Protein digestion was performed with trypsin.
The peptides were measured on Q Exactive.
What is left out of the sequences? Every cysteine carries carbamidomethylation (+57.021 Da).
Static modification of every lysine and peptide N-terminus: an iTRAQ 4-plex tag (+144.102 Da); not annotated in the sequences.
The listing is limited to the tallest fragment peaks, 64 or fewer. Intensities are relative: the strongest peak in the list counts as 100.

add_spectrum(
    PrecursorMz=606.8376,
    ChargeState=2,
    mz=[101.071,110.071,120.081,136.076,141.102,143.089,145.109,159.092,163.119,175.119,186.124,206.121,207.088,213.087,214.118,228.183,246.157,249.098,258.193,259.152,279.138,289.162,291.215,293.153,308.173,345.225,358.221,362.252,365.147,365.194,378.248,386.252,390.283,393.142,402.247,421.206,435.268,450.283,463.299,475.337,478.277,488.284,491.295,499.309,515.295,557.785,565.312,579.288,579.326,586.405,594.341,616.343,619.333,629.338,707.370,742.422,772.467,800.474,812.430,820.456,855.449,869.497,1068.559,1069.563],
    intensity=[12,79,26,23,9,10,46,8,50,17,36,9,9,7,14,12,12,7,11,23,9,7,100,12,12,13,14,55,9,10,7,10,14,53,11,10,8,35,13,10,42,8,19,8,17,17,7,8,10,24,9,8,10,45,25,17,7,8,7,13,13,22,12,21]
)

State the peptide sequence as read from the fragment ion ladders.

The precursor at m/z 606.8376 with charge 2+ has a neutral mass of 1211.661 Da.

y series (read from the C-terminus; start 19.018, water plus a proton):
y1 291.215: +272.197 = K(+144.10)
y2 362.252: +71.037 = A
y3 463.299: +101.047 = T
y4 594.341: +131.042 = M
y6 855.449: +261.108 = a gap consistent with F + N
Final y -> MH+: 357.22 = a gap consistent with G + R, or N + V, after taking off the terminal +144.10

Reading the b ions from the N-terminus, with a proton (1.007) as the start:
b1 259.152: +258.145 = N with the terminal +144.10
b2 358.221: +99.069 = V
b4 619.333: +261.112 = a gap consistent with F + N

Combined: NV(261.112 Da)MTAK. These steps give only the mass of each gap.

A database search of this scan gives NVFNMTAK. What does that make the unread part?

FN weighs 261.111, for the gap of 261.112.
The whole peptide comes to 1211.658 Da, against 1211.661 measured.

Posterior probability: 0.99
Ions assigned: 120.081: Imm-F; 145.109: tag ion; 259.152: b1+; 289.162: y4-NH3++; 291.215: y1+; 345.225: y2-NH3+; 358.221: b2+; 362.252: y2+; 463.299: y3+; 594.341: y4+; 619.333: b4+; 855.449: y6+